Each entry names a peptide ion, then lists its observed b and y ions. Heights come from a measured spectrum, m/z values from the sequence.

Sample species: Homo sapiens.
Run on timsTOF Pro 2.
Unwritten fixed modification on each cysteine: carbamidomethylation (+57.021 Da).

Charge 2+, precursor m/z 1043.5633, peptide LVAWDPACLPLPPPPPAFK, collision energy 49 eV
470.276 46 (b4)
559.324 30 (y5)
585.303 23 (b5)
656.377 46 (y6)
682.356 37 (b6)
753.393 43 (b7)
753.429 71 (y7)
850.482 63 (y8)
913.424 100 (b8)
1026.508 30 (b9)
1060.619 87 (y10)
1173.703 10 (y11)
1236.645 31 (b11)
1501.824 10 (y14)

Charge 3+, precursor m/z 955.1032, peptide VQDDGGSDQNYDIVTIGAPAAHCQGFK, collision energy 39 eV
458.188 98 (b4)
572.272 58 (y11++)
776.351 68 (y6)
902.349 43 (b9)
918.425 47 (y8)
1015.478 58 (y9)
1143.536 47 (y11)
1203.561 100 (y23++)
1261.074 74 (y24++)
1318.588 62 (y25++)
1456.737 24 (y14)

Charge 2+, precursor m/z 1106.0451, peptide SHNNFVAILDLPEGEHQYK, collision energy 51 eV
453.184 71 (b4)
575.294 95 (y4)
600.253 55 (b5)
699.321 83 (b6)
704.336 77 (y5)
761.358 100 (y6)
770.358 68 (b7)
883.442 44 (b8)
987.453 49 (y8)
1100.537 83 (y9)
1111.553 46 (b10)
1215.564 53 (y10)
1224.637 41 (b11)
1328.648 71 (y11)
1611.838 49 (y14)

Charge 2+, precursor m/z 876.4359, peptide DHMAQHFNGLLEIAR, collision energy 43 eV
246.156 68 (y2)
253.093 60 (b2)
359.240 55 (y3)
384.134 67 (b3)
455.171 50 (b4)
583.229 100 (b5)
720.288 26 (b6)
867.357 20 (b7)
885.515 53 (y8)
1032.584 31 (y9)
1038.421 29 (b9)
1169.643 19 (y10)
1297.701 39 (y11)
1368.738 57 (y12)

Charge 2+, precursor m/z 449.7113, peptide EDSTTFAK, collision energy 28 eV
365.218 59 (y3)
466.266 29 (y4)
567.314 10 (y5)
654.346 100 (y6)
769.373 36 (y7)

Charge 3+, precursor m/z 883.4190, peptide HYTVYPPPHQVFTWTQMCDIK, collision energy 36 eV
301.130 53 (b2)
381.184 86 (b6++)
402.177 32 (b3)
501.246 55 (b4)
535.254 52 (y4)
546.767 44 (b9++)
591.768 83 (y9++)
610.796 93 (b10++)
664.309 43 (b5)
665.302 35 (y10++)
666.295 100 (y5)
877.428 80 (b14++)
895.921 62 (y14++)
992.974 85 (y16++)
1074.506 47 (y17++)
1081.480 7 (y8)
1092.526 30 (b9)
1124.040 38 (y18++)
1174.564 52 (y19++)
1251.572 30 (b20++)
1256.095 37 (y20++)

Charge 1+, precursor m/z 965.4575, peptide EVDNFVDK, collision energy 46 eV
361.208 100 (y3)
458.188 64 (b4)
605.257 83 (b5)
622.320 96 (y5)
737.346 68 (y6)

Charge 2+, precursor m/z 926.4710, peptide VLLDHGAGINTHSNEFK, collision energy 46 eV
423.224 100 (y3)
441.271 68 (b4)
578.330 93 (b5)
624.299 40 (y5)
706.388 99 (b7)
761.358 93 (y6)
763.410 66 (b8)
976.448 86 (y8)